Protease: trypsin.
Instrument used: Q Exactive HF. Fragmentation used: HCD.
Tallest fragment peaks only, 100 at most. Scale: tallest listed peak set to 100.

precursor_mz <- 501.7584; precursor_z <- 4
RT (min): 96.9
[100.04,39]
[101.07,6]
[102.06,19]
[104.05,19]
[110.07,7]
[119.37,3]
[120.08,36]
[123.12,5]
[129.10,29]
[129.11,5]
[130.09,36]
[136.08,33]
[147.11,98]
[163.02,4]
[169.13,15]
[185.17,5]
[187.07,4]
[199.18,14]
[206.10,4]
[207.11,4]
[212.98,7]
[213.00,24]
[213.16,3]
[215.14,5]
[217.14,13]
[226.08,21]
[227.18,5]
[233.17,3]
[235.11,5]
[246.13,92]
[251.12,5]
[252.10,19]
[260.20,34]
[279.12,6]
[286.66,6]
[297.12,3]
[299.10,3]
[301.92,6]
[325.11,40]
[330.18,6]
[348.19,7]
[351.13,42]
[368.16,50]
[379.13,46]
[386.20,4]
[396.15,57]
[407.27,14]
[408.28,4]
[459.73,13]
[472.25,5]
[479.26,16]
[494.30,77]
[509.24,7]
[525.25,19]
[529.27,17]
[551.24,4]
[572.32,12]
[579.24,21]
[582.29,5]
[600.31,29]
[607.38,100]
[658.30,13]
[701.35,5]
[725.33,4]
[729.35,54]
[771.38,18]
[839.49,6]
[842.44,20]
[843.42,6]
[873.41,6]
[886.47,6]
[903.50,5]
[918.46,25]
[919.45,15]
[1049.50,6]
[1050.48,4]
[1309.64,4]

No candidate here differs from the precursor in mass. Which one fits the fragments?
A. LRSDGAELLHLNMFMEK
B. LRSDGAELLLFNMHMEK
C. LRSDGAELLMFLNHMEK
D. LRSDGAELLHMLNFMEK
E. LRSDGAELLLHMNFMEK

Answer: C
How many b and y ions match? 8 for A, 8 for B, 13 for C, 8 for D and 8 for E.

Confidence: very strong, 99%
Fragment assignments: imm(E) 102.06, imm(M) 104.05, imm(H) 110.07, imm(F) 120.08, y1-H2O 129.10, imm(R) 129.11, y1-NH3 130.09, y1 147.11, y6++ 386.20, y7++ 459.73, b4 472.25, y8++ 525.25, b5 529.27, a6 572.32, b6 600.31, y5 658.30, b7 729.35, y6 771.38, b8 842.44, y7 918.46, y8 1049.50